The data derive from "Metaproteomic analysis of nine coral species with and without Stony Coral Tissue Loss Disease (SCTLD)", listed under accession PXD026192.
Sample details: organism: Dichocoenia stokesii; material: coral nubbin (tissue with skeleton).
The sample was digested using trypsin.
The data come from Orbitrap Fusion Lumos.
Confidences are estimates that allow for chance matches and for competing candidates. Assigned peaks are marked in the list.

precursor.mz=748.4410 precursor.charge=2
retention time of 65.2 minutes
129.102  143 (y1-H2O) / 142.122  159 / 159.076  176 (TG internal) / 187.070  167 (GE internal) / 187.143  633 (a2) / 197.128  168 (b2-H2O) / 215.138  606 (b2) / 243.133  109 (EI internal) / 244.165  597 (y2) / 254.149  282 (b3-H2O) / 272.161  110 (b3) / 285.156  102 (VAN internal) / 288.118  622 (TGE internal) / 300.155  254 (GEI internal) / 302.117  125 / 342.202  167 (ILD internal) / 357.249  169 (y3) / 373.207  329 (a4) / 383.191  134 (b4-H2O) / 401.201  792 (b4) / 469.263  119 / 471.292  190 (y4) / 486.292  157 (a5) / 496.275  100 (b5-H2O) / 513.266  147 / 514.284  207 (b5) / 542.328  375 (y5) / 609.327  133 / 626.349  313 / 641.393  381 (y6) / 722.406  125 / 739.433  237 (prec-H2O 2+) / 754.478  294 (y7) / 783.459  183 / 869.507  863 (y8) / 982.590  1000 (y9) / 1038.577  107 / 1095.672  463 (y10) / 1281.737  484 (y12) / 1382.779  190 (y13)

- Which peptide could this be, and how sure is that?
  ITGEILDIVANLPK, almost certain, 99%

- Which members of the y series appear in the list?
  y2, y3, y4, y5, y6, y7, y8, y9, y10, y12 and y13.

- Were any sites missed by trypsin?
  Missed cleavages: none.